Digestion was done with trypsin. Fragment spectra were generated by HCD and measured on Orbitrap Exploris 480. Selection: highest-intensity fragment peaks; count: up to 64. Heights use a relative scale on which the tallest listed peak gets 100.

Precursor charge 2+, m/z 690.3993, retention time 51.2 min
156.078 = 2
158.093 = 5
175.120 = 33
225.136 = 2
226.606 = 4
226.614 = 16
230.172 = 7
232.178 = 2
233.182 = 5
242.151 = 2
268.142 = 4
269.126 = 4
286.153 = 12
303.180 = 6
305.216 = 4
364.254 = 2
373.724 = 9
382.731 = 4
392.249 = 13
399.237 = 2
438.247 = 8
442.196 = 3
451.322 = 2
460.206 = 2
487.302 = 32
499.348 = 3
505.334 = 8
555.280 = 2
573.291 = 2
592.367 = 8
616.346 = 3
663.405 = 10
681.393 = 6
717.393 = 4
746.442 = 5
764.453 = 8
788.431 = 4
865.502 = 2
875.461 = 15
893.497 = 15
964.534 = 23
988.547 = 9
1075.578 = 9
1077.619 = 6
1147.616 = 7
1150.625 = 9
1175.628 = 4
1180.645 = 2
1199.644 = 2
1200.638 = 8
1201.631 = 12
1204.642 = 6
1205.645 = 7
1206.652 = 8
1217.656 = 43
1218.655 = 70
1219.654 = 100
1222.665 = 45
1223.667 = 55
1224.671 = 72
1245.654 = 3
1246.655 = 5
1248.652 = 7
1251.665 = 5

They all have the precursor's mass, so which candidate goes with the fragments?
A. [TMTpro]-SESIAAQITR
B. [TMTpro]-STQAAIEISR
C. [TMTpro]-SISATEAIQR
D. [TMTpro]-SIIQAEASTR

C, that is, [TMTpro]-SISATEAIQR. Series b and y, matched ions: 3 for A, 3 for B, 16 for C and 5 for D.

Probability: 0.99
Ion assignments:
ion	m/z
y1-NH3	158.093
y1	175.120
y2-NH3	286.153
y2	303.180
cleaved tag	305.216
a1	364.254
b1	392.249
y3-NH3	399.237
y4	487.302
b2	505.334
b3	592.367
y5	616.346
b4	663.405
parent-H2O++	681.393
y6	717.393
b5-H2O	746.442
b5	764.453
y7	788.431
a6	865.502
y8	875.461
b6	893.497
b7	964.534
y9	988.547
b8	1077.619